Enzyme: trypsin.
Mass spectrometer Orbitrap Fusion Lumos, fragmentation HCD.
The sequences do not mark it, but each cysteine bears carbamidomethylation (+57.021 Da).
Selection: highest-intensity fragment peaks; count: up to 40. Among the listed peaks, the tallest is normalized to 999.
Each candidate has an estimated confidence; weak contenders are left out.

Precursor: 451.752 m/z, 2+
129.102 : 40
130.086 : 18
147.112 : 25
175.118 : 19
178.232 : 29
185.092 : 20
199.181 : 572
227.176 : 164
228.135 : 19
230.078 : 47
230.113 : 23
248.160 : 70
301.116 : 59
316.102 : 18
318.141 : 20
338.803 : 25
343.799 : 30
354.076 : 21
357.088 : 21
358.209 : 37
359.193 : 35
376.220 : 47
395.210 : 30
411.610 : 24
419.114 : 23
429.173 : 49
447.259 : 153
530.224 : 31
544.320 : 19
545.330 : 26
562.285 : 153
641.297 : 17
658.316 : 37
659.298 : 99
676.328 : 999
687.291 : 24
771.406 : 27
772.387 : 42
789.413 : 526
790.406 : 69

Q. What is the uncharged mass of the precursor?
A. Taking the proton mass 1.00728 off the m/z and then multiplying by 2 gives 901.489 Da.

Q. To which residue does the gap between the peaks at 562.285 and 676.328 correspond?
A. With a residue mass of 114.043, asparagine (N) matches the gap of 114.043.

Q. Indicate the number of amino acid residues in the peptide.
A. Its length is 8 residues.

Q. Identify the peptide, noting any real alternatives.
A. ILNDAQTK
Chance of being right: 99%

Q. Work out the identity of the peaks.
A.
y1	147.112
y2	248.160
y3	376.220
y4	447.259
y5	562.285
y6	676.328
y7	789.413
y7^2+	395.210
b2	227.176
y1-H2O	129.102
y1-NH3	130.086
y3-H2O	358.209
y3-NH3	359.193
y6-H2O	658.316
y6-NH3	659.298
y7-H2O	771.406
y7-NH3	772.387
a2	199.181
int(LN)	228.135
int(ND)	230.078
int(QT)	230.113
int(NDA)	301.116
int(NDAQ)	429.173

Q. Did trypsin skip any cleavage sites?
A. Zero.

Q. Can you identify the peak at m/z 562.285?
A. The peak at m/z 562.285 is y5: the last 5 residues (DAQTK), charge 1+.

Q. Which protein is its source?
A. Thyroglobulin (Tg, O08710), residues 2460 to 2467.

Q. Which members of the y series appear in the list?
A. y1, y2, y3, y4, y5, y6 and y7.